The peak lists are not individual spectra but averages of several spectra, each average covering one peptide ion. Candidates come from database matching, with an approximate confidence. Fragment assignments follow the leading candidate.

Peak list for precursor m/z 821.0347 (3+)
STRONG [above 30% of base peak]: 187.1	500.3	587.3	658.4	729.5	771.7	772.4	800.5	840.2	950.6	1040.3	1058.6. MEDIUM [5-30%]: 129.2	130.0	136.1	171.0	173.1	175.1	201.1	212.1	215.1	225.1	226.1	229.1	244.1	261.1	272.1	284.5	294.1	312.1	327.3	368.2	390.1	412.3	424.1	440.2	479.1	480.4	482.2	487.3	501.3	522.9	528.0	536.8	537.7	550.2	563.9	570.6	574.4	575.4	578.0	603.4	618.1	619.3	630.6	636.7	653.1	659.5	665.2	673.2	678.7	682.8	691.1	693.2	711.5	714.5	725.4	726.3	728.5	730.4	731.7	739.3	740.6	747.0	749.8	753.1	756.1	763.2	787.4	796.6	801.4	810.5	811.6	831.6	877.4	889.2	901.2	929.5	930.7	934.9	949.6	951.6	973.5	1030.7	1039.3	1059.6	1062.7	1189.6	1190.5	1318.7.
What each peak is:
mz,ion
175.1,y1 +R
500.3,y4 +PVE
587.3,y5 +S
658.4,y6 +A
729.5,y7 +A
800.5,y8 +A
929.5,y9 +E
1058.6,y10 +E
1189.6,y11 +M
787.4,y15(2+)
201.1,b2 +EA
412.3,b4 +PN
501.3,y4+i
659.5,y6+i
730.4,y7+i
1190.5,y11+i
Hits:
  EAPNSSGASSGNNVMEEAAASPVER	confident
Calculated monoisotopic mass: 2460.0823 Da; Share of listed intensity explained: 29%; Bonds covered: 12 of 24; Residues the ladder does not order: E1-A2, P3-N4, S5-S10, G11-V14, P22-E24

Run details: The sample was obtained from Zea mays. Spectra were acquired by HCD fragmentation. Low-resolution MS/MS; allow 0.5 m/z on fragment masses.